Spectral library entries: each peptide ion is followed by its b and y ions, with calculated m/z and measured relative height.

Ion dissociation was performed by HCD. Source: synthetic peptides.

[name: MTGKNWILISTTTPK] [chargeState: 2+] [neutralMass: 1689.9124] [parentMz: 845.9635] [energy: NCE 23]
m/e	intensity	assignment
244.1656	621	y2
418.2119	313	b4
532.2548	204	b5
634.3406	757	y6
701.4086	233	y12(2+)
718.3341	264	b6
729.9194	999	y13(2+)
747.4247	432	y7
780.4432	278	y14(2+)
831.4182	363	b7
860.5088	753	y8
944.5023	359	b8
973.5928	498	y9
1057.5863	635	b9
1159.6721	522	y10
1273.7151	714	y11
END

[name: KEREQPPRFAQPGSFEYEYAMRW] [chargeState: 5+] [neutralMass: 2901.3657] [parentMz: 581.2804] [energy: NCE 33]
m/e	intensity	assignment
205.0972	305	y1
258.1448	32	b2
282.1416	40	y4(2+)
289.1557	19	b7(3+)
361.1983	374	y2
363.6732	79	y5(2+)
414.2459	23	b3
456.5775	227	b11(3+)
488.9284	22	b12(3+)
492.2387	393	y3
507.9355	212	b13(3+)
536.9462	157	b14(3+)
543.2885	52	b4
563.2759	639	y4
585.9691	35	b15(3+)
620.3333	97	b10(2+)
628.9832	75	b16(3+)
671.3471	74	b5
683.3376	45	b17(3+)
684.3625	999	b11(2+)
726.3392	658	y5
726.3519	658	b18(3+)
761.3997	373	b13(2+)
804.9157	406	b14(2+)
855.3818	148	y6
865.4526	66	b7
878.4499	201	b15(2+)
942.9712	407	b16(2+)
1018.4451	46	y7
1024.5028	47	b17(2+)
END

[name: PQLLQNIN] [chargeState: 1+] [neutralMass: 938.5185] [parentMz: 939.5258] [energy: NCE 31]
m/e	intensity	assignment
133.0608	20	y1
226.1186	743	b2
339.2027	999	b3
452.2867	294	b4
488.2463	59	y4
580.3453	216	b5
694.3882	247	b6
807.4723	151	b7
END

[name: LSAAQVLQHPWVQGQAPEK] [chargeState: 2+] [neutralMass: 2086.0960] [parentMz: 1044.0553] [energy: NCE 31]
m/e	intensity	assignment
147.1128	139	y1
201.1234	40	b2
272.1605	87	b3
276.1554	96	y2
343.1976	135	b4
373.2082	999	y3
444.2453	329	y4
471.2562	184	b5
570.3246	274	b6
572.3038	42	y5
629.3253	239	y6
638.8253	13	y11(2+)
683.4086	135	b7
757.3839	151	y7
758.4070	40	b14(2+)
759.3966	56	y13(2+)
808.9308	59	y14(2+)
811.4672	105	b8
822.4363	22	b15(2+)
856.4523	121	y8
857.9548	22	b16(2+)
872.9601	49	y15(2+)
908.4786	52	y16(2+)
943.9972	41	y17(2+)
948.5261	372	b9
987.5132	37	y18(2+)
1042.5316	134	y9
1139.5844	842	y10
1231.6582	56	b11
1276.6433	257	y11
1330.7267	111	b12
1404.7019	79	y12
1458.7852	52	b13
1515.8066	28	b14
1517.7859	187	y13
1616.8544	72	y14
1643.8652	88	b15
1714.9023	141	b16
1744.9130	14	y15
END

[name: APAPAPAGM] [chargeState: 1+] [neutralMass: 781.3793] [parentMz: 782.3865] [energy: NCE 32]
m/e	intensity	assignment
150.0583	12	y1
169.0972	407	b2
207.0798	25	y2
240.1343	247	b3
278.1169	53	y3
337.1870	291	b4
375.1697	999	y4
408.2242	225	b5
446.2068	89	y5
505.2769	21	b6
543.2595	364	y6
576.3140	30	b7
614.2966	42	y7
711.3494	56	y8
END

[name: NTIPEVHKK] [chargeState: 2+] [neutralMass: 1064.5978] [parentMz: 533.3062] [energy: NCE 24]
m/e	intensity	assignment
147.1128	39	y1
216.0979	230	b2
275.2078	19	y2
329.1819	158	b3
369.2189	27	y6(2+)
412.2667	13	y3
425.7609	85	y7(2+)
476.2847	43	y8(2+)
737.4304	999	y6
791.4046	23	b7
850.5145	106	y7
919.4996	22	b8
END

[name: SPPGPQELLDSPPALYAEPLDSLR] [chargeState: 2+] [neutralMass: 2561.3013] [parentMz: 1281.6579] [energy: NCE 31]
m/e	intensity	assignment
175.1190	94	y1
185.0921	244	b2
282.1448	69	b3
288.2030	27	y2
339.1663	43	b4
375.2350	313	y3
490.2620	50	y4
564.2776	79	b6
603.3461	15	y5
693.3203	152	b7
700.3988	618	y6
721.3879	47	y13(2+)
806.4043	255	b8
829.4414	155	y7
900.4785	177	y8
919.4883	250	b9
1034.5153	313	b10
1063.5419	228	y9
1112.5785	84	y20(2+)
1121.5474	311	b11
1176.6259	103	y10
1189.6156	510	y22(2+)
1218.6001	45	b12
1238.1420	747	y23(2+)
1247.6631	42	y11
1315.6528	23	b13
1344.7158	195	y12
1386.6899	20	b14
1441.7686	999	y13
1499.7740	42	b15
1528.8005	631	y14
1643.8275	312	y15
1662.8374	18	b16
1733.8745	16	b17
1756.9116	208	y16
1862.9171	31	b18
1869.9956	67	y17
1999.0382	39	y18
END

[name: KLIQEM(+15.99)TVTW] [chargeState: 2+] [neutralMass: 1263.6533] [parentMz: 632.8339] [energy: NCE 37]
m/e	intensity	assignment
205.0972	999	y1
242.1863	80	b2
306.1448	836	y2
355.2704	162	b3
380.2071	30	b6(2+)
483.3289	75	b4
530.7890	19	b9(2+)
612.3715	134	b5
759.4069	107	b6
860.4546	179	b7
959.5230	97	b8
1060.5707	38	b9
END